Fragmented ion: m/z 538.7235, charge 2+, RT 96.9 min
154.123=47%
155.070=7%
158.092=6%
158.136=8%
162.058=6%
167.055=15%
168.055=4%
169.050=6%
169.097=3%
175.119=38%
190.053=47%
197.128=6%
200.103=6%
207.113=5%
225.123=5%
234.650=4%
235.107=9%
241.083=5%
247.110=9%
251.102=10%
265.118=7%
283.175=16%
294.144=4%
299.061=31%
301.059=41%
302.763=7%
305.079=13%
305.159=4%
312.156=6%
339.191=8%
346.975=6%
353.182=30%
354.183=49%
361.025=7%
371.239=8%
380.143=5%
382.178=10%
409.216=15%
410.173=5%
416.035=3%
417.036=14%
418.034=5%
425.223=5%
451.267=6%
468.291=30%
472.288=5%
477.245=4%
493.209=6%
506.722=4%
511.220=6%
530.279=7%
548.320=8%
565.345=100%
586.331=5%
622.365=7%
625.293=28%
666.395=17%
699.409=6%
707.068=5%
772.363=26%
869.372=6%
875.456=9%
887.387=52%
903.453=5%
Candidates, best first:
#1 (+42.01)-M(+15.99)DFSESFR, confident, 99%
Precursor mass error: +4.1 ppm
Intensity explained: 28%
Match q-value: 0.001
From protein: Uncharacterized protein (CHLRE_13g567150v5, A0A2K3CZH2)
Protein positions: 1-8
Order not fixed by the main ion series: S4-E5, S6-F7
Fragment assignments: y(1) 175.12, y(3) 409.22, y(5) 625.29, y(6) 772.36, y(7) 887.39, b(1) 190.05, b(2) 305.08, y(1)-NH3 158.09, y(2)-NH3 305.16, y(7)-H2O 869.37, b(2)-CH4SO 241.08, a(1) 162.06, precursor-CH4SO 2+ 506.72

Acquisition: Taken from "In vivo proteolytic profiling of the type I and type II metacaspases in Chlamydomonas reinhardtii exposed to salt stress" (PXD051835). Sample origin: Chlamydomonas reinhardtii. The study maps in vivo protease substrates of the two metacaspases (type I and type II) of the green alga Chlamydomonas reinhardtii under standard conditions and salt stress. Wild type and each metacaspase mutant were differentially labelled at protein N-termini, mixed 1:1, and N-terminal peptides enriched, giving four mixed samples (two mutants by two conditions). Conditions of this sample: material: cells; extract: N-terminal peptides enriched by strong cation exchange; mix: wild type (light label) and metacaspase mutant (heavy label). The proteins had been digested by trypsin. Spectra from Q Exactive HF, fragmentation method HCD.